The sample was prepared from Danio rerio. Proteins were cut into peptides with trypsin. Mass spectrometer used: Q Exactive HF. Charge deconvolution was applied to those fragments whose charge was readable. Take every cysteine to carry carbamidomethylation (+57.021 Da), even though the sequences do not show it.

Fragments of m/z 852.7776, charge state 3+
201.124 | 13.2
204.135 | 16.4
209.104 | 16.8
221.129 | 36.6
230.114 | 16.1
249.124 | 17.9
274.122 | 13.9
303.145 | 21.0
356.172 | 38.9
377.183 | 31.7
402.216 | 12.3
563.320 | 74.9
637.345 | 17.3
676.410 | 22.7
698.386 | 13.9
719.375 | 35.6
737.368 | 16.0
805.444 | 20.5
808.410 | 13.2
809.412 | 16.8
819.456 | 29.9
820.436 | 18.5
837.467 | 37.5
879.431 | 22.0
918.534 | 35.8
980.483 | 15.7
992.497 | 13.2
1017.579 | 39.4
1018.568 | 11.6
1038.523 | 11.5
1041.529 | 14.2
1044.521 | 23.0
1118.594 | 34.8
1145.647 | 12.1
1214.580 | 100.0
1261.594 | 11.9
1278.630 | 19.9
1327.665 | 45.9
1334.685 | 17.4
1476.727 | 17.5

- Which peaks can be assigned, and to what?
  204.135 y2, 209.104 b2, 356.172 b3, 563.320 y5, 637.345 b6, 676.410 y6, 805.444 y7, 819.456 b8-18, 837.467 b8, 918.534 y8, 1017.579 y9, 1145.647 y10, 1476.727 y13-17

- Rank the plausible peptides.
  AHFPLASIPEM[+15.9949]NSQVLELPYVGK (confidence 99%)